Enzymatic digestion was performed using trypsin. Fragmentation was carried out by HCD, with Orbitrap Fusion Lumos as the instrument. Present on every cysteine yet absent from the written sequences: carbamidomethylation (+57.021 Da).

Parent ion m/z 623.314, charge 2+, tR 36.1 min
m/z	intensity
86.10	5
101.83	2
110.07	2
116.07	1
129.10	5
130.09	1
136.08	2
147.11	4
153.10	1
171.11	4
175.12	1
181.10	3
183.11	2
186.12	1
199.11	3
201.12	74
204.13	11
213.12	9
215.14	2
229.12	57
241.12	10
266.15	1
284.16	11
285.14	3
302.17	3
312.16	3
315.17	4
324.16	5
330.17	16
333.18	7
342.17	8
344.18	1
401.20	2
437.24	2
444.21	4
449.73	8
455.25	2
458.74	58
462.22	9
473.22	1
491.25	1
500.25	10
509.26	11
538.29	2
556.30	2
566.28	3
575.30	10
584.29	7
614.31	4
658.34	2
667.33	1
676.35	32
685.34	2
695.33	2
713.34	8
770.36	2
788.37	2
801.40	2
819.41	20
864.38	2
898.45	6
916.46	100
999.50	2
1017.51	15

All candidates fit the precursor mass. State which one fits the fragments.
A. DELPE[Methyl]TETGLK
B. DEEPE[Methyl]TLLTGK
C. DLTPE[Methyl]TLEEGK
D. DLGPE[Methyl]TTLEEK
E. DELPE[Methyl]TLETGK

Option C, DLTPE[Methyl]TLEEGK. Number of matched b and y ions: 1 for A, 2 for B, 13 for C, 4 for D and 2 for E.

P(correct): 90%
Assignments:
imm L/I	86.10
y1-H2O	129.10
y1-NH3	130.09
y1	147.11
TP-CO internal	171.11
TP-H2O internal	181.10
y2-H2O	186.12
TP internal	199.11
a2	201.12
y2	204.13
PE[Methyl]-CO internal	213.12
LT internal	215.14
b2	229.12
PE[Methyl] internal	241.12
a3	302.17
b3-H2O	312.16
y3-H2O	315.17
TPE[Methyl]-H2O internal	324.16
b3	330.17
y3	333.18
TPE[Methyl] internal	342.17
TLE internal	344.18
y7-H2O 2+	401.20
y4-H2O	444.21
y8-H2O 2+	449.73
LTPE[Methyl] internal	455.25
y8 2+	458.74
y4	462.22
TLEE internal	473.22
y9-H2O 2+	500.25
y9 2+	509.26
y5	575.30
PE[Methyl]TLE internal	584.29
precursor-H2O 2+	614.31
y6-H2O	658.34
y6	676.35
PE[Methyl]TLEE internal	713.34
y7-H2O	801.40
y7	819.41
y8-H2O	898.45
y8	916.46
y9-H2O	999.50
y9	1017.51